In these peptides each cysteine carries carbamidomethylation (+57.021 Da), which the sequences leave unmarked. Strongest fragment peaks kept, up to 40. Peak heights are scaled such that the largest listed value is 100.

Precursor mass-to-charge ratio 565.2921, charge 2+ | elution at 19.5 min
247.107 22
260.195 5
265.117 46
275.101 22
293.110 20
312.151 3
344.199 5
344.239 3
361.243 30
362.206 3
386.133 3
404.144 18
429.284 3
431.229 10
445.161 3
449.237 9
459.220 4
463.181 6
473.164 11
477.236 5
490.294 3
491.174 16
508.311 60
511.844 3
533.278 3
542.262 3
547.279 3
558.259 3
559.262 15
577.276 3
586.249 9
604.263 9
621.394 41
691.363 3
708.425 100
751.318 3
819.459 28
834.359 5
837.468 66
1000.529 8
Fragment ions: y2 (260.195); a2 (265.117); b2-H2O (275.101); b2 (293.110); y3 (361.243); int(LFT) (362.206); b3-H2O (404.144); int(SLFT) (449.237); b4-H2O (491.174); y4 (508.311); b5-H2O (604.263); y5 (621.394); y6 (708.425); y7-H2O (819.459); y7 (837.468); y8 (1000.529)
Best candidate: EYESLFTLK - firm, 99%
Mods: none
Molecular formula: C53H80N10O17
Precursor error: -0.6 ppm
Intensity explained: 78%
Protein: Chromatin structure-remodeling complex subunit RSC2 (RSC2, Q06488)
Protein positions: 24-32
Observed mass: 1128.570 Da
Stretches of unproven order: L8-K9

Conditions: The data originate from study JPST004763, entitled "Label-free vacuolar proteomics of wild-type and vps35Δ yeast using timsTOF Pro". The sample was obtained from Saccharomyces cerevisiae. The protein sample was treated with trypsin for digestion. Instrument used: timsTOF Pro.